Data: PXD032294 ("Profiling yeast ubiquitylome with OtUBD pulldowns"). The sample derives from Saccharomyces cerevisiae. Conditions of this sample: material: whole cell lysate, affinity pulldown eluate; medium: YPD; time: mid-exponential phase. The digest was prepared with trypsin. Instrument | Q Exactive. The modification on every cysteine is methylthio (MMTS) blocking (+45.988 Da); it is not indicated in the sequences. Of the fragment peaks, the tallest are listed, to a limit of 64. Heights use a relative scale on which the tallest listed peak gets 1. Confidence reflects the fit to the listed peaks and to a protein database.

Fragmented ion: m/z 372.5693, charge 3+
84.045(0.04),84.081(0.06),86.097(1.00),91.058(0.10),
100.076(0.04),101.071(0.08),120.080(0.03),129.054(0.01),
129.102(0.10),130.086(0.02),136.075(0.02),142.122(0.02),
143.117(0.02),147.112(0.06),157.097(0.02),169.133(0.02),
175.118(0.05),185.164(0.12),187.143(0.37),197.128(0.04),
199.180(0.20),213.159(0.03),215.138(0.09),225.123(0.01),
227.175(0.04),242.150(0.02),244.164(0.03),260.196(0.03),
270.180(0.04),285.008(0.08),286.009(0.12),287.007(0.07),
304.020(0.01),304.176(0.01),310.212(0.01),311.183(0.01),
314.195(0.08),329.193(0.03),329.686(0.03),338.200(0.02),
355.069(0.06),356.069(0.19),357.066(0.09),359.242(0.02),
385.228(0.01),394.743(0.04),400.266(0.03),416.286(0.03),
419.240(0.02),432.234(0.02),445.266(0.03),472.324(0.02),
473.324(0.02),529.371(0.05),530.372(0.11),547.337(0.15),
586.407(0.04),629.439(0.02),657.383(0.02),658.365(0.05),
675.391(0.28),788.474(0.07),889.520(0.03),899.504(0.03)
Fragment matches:
84.05	imm. Q-NH3
84.08	imm. K-NH3
86.10	imm. L/I
101.07	imm. Q
120.08	imm. F
129.10	y1-H2O
130.09	y1-NH3
147.11	y1
187.14	internal LT-CO
197.13	internal LT-H2O
199.18	a2
215.14	internal LT
227.18	b2
242.15	internal LQ
244.16	y2
304.18	internal FR
310.21	b3-H2O
329.69	y5-NH3++
338.20	y5++
394.74	y6++
400.27	y3
432.23	internal QFR
445.27	y7++
547.34	y4
658.37	y5-NH3
675.39	y5
788.47	y6
889.52	y7
Assignment: LLTLQFRPK - 0.99
Mods: none; Mass error: -0.2 ppm; Share of listed intensity explained: 64%; Protein match: Putative ATP-dependent RNA helicase YLR419W (YLR419W, Q06698); Residues: 312-320; Organism: Saccharomyces cerevisiae; Observed mass: 1114.686 Da; Stretches of unproven order: none